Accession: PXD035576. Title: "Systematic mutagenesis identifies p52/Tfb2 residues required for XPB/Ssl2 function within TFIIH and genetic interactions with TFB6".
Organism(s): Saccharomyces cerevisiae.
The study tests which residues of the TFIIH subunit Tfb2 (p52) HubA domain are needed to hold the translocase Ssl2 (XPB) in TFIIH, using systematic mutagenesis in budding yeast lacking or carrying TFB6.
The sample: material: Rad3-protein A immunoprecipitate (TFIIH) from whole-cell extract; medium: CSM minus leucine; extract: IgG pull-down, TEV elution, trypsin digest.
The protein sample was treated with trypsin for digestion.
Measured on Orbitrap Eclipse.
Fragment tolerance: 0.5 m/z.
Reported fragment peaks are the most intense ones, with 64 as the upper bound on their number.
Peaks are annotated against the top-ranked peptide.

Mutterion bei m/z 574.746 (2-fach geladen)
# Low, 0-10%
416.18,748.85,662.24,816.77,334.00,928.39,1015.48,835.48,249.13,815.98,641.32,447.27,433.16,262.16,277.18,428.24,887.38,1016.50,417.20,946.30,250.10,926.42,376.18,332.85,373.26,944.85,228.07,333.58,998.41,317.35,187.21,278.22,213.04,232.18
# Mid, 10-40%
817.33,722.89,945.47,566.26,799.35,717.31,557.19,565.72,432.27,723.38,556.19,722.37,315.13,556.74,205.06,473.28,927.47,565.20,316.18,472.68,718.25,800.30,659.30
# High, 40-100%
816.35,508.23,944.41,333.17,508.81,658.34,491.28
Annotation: y2 at 205.06, y3 at 333.17, y4 at 432.27, y6 at 658.34, y8 at 887.38, b2 at 262.16, b3 at 376.18, b4 at 491.28, b6 at 717.31, b7 at 816.35, b8 at 944.41, b9 at 1015.48, y3-H2O at 315.13, y6-NH3 at 641.32, b4-H2O at 473.28, b7-NH3 at 799.35, b8-H2O at 926.42, b8-NH3 at 927.47, b9-NH3 at 998.41, prec-H2O 2+ at 565.72, y4 isotope at 433.16, y6 isotope at 659.30, b6 isotope at 718.25, b7-NH3 isotope at 800.30, b8-NH3 isotope at 928.39
Best match: NFNDPEVQAD
Certainty: 0.99
Not ruled out: none
Modified residues: none
Molecular formula: C48H69N13O20
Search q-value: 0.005
Stretches of unproven order: N1-F2, P5-E6